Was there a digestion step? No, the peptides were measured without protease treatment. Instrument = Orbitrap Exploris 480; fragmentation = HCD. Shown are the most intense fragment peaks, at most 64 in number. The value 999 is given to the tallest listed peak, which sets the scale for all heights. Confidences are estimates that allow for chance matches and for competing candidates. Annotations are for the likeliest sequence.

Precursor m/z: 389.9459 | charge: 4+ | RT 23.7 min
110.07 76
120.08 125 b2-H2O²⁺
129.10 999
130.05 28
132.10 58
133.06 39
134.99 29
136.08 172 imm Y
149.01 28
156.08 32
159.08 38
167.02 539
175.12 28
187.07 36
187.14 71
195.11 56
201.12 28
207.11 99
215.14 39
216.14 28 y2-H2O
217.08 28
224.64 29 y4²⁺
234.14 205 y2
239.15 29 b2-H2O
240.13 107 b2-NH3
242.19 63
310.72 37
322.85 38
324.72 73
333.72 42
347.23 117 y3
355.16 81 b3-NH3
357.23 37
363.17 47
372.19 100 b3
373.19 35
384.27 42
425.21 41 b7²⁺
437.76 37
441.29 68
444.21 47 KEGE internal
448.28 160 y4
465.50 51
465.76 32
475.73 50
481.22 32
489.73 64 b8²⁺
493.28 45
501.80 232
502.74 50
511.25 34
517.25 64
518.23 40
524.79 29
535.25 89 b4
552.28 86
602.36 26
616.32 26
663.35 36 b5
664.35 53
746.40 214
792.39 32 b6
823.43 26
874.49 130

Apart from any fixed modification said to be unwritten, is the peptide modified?
None to report.

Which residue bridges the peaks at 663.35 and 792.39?
Measured gap 129.04 versus residue mass 129.04: a match to glutamate (E).

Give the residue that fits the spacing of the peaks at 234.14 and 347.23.
The spacing comes out at 113.09. That corresponds to leucine or isoleucine (L/I), residue mass 113.08.

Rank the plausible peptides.
KQDYKEGEMTLKS
Estimated confidence: almost certain, 99%

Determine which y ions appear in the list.
y2, y3 and y4.

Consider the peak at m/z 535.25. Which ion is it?
m/z 535.25 is b4: the first 4 residues (KQDY), charge 1+.

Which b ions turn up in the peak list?
b3, b4, b5, b6, b7 and b8.